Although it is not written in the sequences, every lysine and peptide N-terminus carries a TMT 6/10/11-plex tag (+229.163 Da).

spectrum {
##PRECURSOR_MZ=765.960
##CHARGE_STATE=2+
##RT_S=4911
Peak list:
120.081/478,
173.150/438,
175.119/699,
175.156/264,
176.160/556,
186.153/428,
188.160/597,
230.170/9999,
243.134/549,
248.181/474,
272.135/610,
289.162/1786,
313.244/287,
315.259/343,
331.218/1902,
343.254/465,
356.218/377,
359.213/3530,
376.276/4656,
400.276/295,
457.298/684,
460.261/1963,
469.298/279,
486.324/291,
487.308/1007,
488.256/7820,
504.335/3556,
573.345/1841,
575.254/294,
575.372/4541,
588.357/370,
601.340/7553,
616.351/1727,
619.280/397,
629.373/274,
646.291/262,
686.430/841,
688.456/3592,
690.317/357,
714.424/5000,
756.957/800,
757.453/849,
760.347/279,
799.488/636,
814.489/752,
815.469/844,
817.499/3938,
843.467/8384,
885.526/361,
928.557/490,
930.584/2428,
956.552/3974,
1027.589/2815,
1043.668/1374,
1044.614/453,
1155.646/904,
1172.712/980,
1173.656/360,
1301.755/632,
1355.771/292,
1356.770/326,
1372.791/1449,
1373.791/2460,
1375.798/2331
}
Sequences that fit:
1) EELIELAQK	0.99
Chemical formula: C63[13C]8H121N13[15N]2O21
Bonds covered: 8 of 8
From protein: Short-chain dehydrogenase/reductase 3 (Ldsdh1, Q8SWZ9)
Neutral mass: 1529.905 Da
Peak identities: intact tag at 230.170, internal EL at 243.134, a1 at 331.218, internal ELI at 356.218, b1 at 359.213, y1 at 376.276, a2 at 460.261, y2-H2O at 486.324, y2-NH3 at 487.308, b2 at 488.256, y2 at 504.335, a3 at 573.345, y3 at 575.372, b3 at 601.340, a4 at 686.430, y4 at 688.456, b4 at 714.424, precursor-H2O++ at 756.957, precursor-NH3++ at 757.453, y5-H2O at 799.488, a5 at 815.469, y5 at 817.499, b5 at 843.467, a6 at 928.557, y6 at 930.584, b6 at 956.552, b7 at 1027.589, y7 at 1043.668, b8 at 1155.646, y8 at 1172.712

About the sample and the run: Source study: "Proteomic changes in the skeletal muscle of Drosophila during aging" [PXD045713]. The sample analysed here came from Drosophila melanogaster. Recorded for this sample: run type: fraction series; strain: w1118; material: thorax (skeletal muscle), male; mixed conditions: age 1 week and 8 weeks; fraction: 13. Cleaved with trypsin. MS/MS on Orbitrap Fusion, fragmentation by HCD.